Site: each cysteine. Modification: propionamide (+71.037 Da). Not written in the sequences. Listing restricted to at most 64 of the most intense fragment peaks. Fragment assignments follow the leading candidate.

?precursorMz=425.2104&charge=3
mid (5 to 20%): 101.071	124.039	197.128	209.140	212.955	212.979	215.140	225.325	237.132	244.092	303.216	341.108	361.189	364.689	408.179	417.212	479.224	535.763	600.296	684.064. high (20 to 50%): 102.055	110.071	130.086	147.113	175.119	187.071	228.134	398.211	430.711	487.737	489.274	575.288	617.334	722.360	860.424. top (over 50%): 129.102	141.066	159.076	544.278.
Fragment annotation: Imm-Q at 101.071 | Imm-E at 102.055 | y1-H2O at 129.102 | y1-NH3 at 130.086 | y1 at 147.113 | a2 at 159.076 | b2 at 187.071 | int LN at 228.134 | int NE at 244.092 | y2 at 303.216 | y6-H2O++ at 364.689 | y7++ at 430.711 | y8-NH3++ at 479.224 | y8++ at 487.737 | y4 at 489.274 | y9-NH3++ at 535.763 | y9++ at 544.278 | y10-NH3++ at 600.296 | y5 at 617.334 | y7 at 860.424
ID: GELNNEQGERK
Assignment confidence: 99%
Calculated monoisotopic mass: 1272.6058 Da; Intensity explained: 61%; Bonds covered: 7 of 10; Protein match: Sodium/potassium-transporting ATPase subunit beta (ATP1B1, G3MWR4); Protein's organism: Bos taurus; Order not fixed by the main ion series: G1-E2, N5-E6, G8-E9

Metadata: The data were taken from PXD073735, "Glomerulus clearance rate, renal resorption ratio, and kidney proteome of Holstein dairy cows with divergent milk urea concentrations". Organism of origin: Bos taurus. Experimental condition: strain: German Holstein; material: kidney cortex and medulla; medium: total mixed ration, 15% crude protein. The digestion used trypsin. Acquisition was done on Q Exactive HF.